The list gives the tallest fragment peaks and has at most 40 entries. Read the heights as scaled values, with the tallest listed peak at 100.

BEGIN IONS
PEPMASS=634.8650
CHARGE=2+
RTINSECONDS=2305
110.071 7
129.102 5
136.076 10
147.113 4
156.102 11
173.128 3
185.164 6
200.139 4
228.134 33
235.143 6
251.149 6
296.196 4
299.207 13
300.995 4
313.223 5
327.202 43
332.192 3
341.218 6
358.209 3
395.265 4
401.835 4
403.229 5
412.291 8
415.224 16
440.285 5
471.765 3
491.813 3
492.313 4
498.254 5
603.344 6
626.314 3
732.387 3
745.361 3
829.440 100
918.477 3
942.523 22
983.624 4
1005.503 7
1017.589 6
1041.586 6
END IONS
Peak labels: 147.113 is y1; 332.192 is y3; 403.229 is y4; 603.344 is y5; 732.387 is y6; 829.440 is y7; 415.224 is y7^2+; 942.523 is y8; 471.765 is y8^2+; 1041.586 is y9; 228.134 is b3; 327.202 is b4; 440.285 is b5; 129.102 is y1-H2O; 200.139 is a3; 299.207 is a4; 412.291 is a5; 498.254 is internal-PEK[+72.0211]A; 626.314 is internal-PEK[+72.0211]AQ
Likeliest peptide: GGIVIPEK[+72.0211]AQGK [90%]
Mods: lactylation on K8; Monoisotopic mass: 1267.7136 Da; Error: +1.5 ppm; Matched intensity: 73%; Bonds covered: 8 of 11

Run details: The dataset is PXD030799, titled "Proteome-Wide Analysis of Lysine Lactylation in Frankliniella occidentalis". The sample analysed here came from Frankliniella sp. BIOUG14947-G11. Conditions of this sample: material: whole insect; extract: anti-lactyllysine immunoaffinity enrichment. Proteolysis: trypsin. The mass spectrometer used was Q Exactive HF, with HCD as the fragmentation method.